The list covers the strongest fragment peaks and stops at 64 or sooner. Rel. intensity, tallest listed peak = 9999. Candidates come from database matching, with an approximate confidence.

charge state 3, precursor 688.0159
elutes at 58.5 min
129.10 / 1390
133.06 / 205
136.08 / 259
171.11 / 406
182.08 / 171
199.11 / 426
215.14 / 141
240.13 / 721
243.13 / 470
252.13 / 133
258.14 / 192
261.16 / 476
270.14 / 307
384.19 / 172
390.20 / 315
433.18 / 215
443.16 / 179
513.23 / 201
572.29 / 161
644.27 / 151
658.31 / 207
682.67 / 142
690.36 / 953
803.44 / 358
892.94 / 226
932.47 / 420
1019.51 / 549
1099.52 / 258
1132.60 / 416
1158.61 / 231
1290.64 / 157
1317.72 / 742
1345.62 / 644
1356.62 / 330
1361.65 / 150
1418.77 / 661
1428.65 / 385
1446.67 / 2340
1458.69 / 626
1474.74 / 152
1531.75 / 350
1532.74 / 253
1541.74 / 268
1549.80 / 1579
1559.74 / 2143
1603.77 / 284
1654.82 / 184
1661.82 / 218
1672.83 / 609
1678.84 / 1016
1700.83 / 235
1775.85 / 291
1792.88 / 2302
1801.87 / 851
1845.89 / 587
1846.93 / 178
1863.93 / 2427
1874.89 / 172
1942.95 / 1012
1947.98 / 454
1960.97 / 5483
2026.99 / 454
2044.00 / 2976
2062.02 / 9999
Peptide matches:
- TPANEMTPTRFAEIIEKN (99%)
Mods: none
Elemental formula: C89H144N24O30S
Theoretical neutral mass: 2061.0201 Da
Precursor mass error: +2.8 ppm
Explained intensity: 76%
Bond coverage: 13 of 17
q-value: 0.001
Protein match: Cytosol aminopeptidase (LAP3, P28838)
Protein positions: 205-222
Organism: Homo sapiens
Neutral mass: 2061.026 Da
Peaks accounted for: 2062.02: prec, 1960.97: y17, 1863.93: y16, 1446.67: b13, 1792.88: y15, 1559.74: b14, 1549.80: y13, 1678.84: y14, 1942.95: y17-H2O, 1801.87: b16, 1317.72: y11, 240.13: int(EK-H2O), 1418.77: y12, 1672.83: b15, 1845.89: y16-H2O, 261.16: y2, 243.13: int(EI), 199.11: b2, 932.47: y16 2+, 171.11: a2, 1428.65: b13-H2O, 1531.75: a14, 390.20: y3, 270.14: b3, 1775.85: y15-NH3, 1541.74: b14-H2O, 1099.52: b10, 892.94: b16-NH3 2+, 1661.82: y14-NH3, 133.06: y1, 513.23: b5, 258.14: int(EK), 1654.82: b15-H2O, 384.19: b4, 644.27: b6, 215.14: int(EI-CO), 252.13: b3-H2O

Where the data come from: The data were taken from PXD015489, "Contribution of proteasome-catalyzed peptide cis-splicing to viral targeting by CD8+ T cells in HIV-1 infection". organism=Homo sapiens. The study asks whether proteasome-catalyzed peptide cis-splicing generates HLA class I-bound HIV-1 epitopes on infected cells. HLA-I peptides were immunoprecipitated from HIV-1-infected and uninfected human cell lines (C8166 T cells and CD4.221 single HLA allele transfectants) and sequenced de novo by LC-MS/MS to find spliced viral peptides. Recorded for this sample: strain: C8166; material: T cell line cells; treatment: uninfected; extract: HLA class I-bound peptides (W6/32 immunoprecipitation). Proteolytic digestion was not part of the sample preparation. The measurements were made on Orbitrap Fusion Lumos.